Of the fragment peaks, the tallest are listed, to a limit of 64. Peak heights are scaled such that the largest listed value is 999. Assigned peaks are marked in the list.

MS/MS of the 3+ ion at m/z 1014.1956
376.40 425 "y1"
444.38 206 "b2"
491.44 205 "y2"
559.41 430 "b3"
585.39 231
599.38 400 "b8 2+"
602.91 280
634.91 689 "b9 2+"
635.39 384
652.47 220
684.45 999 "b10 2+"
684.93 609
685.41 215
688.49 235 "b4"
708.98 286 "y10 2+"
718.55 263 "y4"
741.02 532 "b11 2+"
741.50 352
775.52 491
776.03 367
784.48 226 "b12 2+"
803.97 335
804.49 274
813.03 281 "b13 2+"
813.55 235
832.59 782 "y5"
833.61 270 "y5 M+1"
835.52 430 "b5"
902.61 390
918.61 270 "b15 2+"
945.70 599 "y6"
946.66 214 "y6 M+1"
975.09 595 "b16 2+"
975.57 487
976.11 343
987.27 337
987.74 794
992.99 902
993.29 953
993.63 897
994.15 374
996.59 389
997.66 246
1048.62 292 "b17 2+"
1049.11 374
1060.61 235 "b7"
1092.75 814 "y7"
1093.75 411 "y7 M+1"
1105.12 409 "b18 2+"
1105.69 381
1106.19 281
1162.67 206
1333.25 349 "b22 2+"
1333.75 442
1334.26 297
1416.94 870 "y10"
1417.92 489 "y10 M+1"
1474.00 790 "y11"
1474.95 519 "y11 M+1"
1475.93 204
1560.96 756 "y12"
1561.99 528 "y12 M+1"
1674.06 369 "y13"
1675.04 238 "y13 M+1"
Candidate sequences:
  [+229.1629]-VDDEM[+15.9949]PQHAVLSGPNLFINNLN[+0.9840]K[+229.1629]: 75%
  [+229.1629]-VDDEM[+15.9949]PQHAVLSGPNLFINN[+0.9840]LNK[+229.1629]: 20%
Localization is not certain.
Protein match: Cell adhesion molecule 1 (Cadm1, Q8R5M8); Organism: Mus musculus

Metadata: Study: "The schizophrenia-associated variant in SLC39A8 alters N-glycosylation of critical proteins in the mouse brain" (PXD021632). The sample under study is from Mus musculus. Recorded for this sample: material: cerebral cortex; time: adult; extract: N-glycopeptides (HILIC and multi-lectin enrichment, PNGase F deglycosylated); fraction: 13. The digest was prepared with trypsin. For these measurements the instrument was Orbitrap Fusion Lumos and fragmentation was done by CID. MS2 resolution: low (0.5 m/z tolerance).